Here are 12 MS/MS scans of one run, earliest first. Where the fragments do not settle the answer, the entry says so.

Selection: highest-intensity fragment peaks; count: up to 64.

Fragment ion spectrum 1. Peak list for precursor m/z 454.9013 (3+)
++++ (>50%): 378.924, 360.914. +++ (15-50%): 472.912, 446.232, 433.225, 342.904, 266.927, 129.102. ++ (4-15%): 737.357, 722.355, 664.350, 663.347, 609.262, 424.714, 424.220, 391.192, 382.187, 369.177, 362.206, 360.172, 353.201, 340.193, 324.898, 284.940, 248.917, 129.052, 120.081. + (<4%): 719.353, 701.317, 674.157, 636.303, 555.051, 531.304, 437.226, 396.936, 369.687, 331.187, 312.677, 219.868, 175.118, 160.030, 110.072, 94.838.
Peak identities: no ion series assigned
Sequence: unknown
Measured neutral mass: 1361.682 Da

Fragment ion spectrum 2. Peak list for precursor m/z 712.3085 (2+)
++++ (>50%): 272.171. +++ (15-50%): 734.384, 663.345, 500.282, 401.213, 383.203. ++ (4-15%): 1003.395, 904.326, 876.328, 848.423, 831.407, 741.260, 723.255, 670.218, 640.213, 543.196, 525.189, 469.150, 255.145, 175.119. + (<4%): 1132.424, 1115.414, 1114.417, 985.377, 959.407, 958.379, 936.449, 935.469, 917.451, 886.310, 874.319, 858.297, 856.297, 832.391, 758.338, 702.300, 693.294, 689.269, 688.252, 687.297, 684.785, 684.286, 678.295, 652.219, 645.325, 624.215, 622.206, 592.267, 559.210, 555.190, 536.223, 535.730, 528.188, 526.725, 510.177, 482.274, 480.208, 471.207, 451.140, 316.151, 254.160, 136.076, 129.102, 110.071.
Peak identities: no ion series assigned
Sequence: unassigned
Measured neutral mass: 1422.602 Da

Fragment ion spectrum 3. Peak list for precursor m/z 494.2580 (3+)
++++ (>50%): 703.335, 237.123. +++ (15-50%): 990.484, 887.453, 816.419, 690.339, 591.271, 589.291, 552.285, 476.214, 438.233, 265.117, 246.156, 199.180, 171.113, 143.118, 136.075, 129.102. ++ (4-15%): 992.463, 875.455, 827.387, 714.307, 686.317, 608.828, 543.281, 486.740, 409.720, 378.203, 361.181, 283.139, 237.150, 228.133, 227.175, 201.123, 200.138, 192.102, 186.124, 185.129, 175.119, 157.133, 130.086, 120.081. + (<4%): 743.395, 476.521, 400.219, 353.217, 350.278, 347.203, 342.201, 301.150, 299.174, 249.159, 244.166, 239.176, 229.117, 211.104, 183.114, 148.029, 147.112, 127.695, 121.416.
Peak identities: no ion series assigned
Sequence: unknown
Measured neutral mass: 1479.752 Da

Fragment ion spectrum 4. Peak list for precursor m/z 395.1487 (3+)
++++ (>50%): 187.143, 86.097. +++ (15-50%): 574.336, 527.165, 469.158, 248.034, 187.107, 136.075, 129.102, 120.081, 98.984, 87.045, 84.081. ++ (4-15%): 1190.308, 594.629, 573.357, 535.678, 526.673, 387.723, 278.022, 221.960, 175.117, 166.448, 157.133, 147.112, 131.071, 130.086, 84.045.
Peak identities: no ion series assigned
Sequence: no reliable match
Measured neutral mass: 1182.424 Da

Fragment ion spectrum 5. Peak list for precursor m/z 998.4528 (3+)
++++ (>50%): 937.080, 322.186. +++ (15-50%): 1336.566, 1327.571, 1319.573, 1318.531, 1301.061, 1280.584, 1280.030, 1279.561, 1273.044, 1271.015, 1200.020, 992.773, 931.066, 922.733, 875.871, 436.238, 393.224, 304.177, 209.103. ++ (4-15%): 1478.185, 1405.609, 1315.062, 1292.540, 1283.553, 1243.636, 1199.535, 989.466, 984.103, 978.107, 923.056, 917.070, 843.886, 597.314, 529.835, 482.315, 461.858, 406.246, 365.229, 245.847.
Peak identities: no ion series assigned
Sequence: not identified
Measured neutral mass: 2992.337 Da

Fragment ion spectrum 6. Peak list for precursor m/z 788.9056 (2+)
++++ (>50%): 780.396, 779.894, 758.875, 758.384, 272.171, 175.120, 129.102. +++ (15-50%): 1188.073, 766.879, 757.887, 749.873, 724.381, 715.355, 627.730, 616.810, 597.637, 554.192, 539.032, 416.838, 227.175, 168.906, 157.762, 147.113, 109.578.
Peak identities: no ion series assigned
Sequence: no confident match
Measured neutral mass: 1575.797 Da

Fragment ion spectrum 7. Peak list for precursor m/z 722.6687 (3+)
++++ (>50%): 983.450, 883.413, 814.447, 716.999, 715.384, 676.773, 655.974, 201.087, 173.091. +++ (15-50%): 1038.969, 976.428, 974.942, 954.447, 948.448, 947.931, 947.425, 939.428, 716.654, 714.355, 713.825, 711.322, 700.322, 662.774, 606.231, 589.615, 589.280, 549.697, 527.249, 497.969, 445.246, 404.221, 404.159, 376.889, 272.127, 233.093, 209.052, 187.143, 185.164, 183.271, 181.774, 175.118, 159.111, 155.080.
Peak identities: no ion series assigned
Sequence: none found
Measured neutral mass: 2164.984 Da

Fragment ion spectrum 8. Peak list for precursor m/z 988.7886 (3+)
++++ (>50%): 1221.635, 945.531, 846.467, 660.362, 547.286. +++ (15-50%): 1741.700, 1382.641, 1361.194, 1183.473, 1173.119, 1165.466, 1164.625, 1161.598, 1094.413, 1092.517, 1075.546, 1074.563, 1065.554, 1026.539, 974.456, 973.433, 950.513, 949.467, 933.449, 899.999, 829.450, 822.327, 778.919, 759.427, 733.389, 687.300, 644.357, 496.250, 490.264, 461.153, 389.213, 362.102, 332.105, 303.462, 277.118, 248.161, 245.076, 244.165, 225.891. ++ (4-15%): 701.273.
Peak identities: no ion series assigned
Sequence: unidentified
Measured neutral mass: 2963.344 Da

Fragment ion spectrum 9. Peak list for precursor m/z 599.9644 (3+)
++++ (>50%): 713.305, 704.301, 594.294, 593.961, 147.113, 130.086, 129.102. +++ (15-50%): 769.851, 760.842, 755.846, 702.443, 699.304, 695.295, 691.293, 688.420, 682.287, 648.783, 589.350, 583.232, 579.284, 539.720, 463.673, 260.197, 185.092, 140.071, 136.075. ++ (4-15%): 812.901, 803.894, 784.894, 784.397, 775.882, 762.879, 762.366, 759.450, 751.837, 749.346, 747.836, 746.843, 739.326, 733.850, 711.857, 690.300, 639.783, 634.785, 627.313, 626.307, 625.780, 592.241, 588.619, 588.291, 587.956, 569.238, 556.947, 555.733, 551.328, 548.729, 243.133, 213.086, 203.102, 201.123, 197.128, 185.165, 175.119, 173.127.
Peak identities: no ion series assigned
Sequence: unassigned
Measured neutral mass: 1796.871 Da

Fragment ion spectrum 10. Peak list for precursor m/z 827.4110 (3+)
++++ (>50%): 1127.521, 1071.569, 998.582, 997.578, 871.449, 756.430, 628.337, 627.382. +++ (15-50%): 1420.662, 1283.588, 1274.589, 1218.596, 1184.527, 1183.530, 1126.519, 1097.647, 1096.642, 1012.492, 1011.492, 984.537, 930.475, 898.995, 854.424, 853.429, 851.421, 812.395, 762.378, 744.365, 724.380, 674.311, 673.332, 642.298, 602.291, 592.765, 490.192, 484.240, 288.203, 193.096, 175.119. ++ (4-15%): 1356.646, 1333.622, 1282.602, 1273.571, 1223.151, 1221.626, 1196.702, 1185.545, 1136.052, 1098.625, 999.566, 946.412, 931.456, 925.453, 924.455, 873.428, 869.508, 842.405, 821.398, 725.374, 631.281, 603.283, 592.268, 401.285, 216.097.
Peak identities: no ion series assigned
Sequence: unknown
Measured neutral mass: 2479.211 Da
Seems to contain ions of: GYGEFKSDVAEVVVGALKPIQDR (3+, m/z 826.44): y1 175.119, y5 628.337, y9 997.578, y10 1096.642, b11 1183.530, b12 1282.602

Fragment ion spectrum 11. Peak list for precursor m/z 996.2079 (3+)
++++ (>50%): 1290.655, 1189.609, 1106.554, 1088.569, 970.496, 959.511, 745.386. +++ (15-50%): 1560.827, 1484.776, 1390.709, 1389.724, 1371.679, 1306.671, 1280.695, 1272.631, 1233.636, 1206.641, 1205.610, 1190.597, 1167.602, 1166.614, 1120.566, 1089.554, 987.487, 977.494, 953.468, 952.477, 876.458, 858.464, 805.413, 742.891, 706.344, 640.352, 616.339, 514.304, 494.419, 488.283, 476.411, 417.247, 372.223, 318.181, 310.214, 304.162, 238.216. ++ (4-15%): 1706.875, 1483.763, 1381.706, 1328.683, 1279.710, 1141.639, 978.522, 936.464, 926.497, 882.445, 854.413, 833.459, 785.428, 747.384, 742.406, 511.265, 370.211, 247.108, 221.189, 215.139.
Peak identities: no ion series assigned
Sequence: unidentified
Measured neutral mass: 2985.602 Da

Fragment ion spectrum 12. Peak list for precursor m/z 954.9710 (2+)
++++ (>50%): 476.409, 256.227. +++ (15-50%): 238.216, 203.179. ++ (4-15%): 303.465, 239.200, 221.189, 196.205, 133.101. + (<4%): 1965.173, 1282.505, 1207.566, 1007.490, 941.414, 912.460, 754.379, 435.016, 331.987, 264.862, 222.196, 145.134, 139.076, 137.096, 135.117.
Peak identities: no ion series assigned
Sequence: no confident match
Measured neutral mass: 1907.927 Da

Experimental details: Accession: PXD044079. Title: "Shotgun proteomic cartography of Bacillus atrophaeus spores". This sample is of Bacillus atrophaeus ATCC 9372 origin. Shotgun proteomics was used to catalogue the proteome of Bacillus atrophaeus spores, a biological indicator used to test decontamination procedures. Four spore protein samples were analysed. Peptides were generated by digestion with trypsin. Mass spectrometer: Q Exactive HF.